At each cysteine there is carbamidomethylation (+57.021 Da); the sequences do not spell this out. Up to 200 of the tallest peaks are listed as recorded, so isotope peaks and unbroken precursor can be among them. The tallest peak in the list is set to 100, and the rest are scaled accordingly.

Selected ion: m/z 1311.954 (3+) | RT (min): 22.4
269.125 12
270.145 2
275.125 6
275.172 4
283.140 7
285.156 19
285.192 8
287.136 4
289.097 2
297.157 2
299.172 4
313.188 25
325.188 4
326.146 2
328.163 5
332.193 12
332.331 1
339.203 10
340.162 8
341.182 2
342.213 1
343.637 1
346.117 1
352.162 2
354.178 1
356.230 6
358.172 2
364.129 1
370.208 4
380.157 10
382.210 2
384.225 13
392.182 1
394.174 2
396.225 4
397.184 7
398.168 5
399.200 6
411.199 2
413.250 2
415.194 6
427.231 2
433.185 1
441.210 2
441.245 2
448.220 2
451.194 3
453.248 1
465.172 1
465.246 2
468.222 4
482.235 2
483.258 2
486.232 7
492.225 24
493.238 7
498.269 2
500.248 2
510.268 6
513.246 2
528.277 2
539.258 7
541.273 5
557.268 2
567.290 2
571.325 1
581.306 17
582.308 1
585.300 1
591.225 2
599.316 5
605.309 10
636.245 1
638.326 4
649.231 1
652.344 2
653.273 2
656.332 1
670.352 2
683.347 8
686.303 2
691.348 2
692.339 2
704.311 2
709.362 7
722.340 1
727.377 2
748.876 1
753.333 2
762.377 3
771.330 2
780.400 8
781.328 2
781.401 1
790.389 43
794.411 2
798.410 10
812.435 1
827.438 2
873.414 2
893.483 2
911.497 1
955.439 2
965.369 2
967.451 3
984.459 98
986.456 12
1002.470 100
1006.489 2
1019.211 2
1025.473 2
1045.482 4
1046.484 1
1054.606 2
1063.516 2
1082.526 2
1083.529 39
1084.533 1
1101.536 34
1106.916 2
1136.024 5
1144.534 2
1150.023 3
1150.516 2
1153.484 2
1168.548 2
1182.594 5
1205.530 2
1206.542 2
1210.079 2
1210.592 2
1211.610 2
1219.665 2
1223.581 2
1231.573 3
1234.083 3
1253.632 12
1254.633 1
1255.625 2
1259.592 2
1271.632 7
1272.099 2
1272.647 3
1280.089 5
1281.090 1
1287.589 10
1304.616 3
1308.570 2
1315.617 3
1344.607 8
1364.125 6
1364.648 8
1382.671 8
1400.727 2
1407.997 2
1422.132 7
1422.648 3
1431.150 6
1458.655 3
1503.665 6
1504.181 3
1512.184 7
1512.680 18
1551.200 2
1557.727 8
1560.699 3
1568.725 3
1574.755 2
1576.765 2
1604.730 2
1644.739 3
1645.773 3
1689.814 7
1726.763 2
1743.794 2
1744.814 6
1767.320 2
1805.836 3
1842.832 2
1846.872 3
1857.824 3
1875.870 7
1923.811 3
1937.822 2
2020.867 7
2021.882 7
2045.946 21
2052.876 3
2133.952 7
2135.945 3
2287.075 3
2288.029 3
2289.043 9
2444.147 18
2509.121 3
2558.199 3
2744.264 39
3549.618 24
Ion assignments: 1002.47: y(10); 984.46: y(10)-18; 790.39: y(8); 1083.53: y(11)-18; 1101.54: y(11); 313.19: b(4); 492.23: y(5); 1512.68: y(29)^2 iso1; 581.31: b(8)-18; 384.23: b(5); 1253.63: y(13)-18; 986.46: y(20)-18^2; 269.13: int GTQ-18; 332.19: y(4); 605.31: y(6); 798.41: b(10); 2289.04: y(23); 285.19: a(4); 780.40: b(10)-18; 1382.67: y(14); 709.36: b(9)-18; 1271.63: y(13); 1422.13: y(28)-17^2; 1512.18: y(29)^2; 1875.87: y(19); 356.23: a(5); 1364.13: y(27)-18^2; 1503.67: y(29)-17^2; 399.20: int GVNQ; 599.32: b(8); 1182.59: y(12)-18; 1136.02: y(23)-18^2; 1280.09: y(26)^2; 398.17: int PDGQ; 299.17: int GQL; 287.14: int GTQ; 275.17: y(3); 1231.57: y(37)^3; 1272.65: y(13) iso1; 1568.73: y(30)^2; 727.38: b(9); 498.27: b(7); 358.17: int GTQA; 893.48: b(11)-18; 289.10: int CGA; 441.25: b(6); 413.25: a(6); 911.50: b(11); 571.33: a(8); 392.18: int LYD; 346.12: int CGAG; 1254.63: y(13)-18 iso1; 582.31: b(8)-18 iso1; 1084.53: y(11)-18 iso1; 781.40: b(10)-18 iso1
Best candidate: AAVAAGGTQALYDWNGVNQGNANGNHQ[Ammonia-loss]AVVPDGQLCGAGK
Posterior probability: 30%
Precursor neutral mass: 3932.840 Da

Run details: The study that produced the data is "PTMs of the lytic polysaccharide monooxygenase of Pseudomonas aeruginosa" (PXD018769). Species of origin: Pseudomonas aeruginosa. Proteolysis was carried out with trypsin. Data acquired on Q Exactive.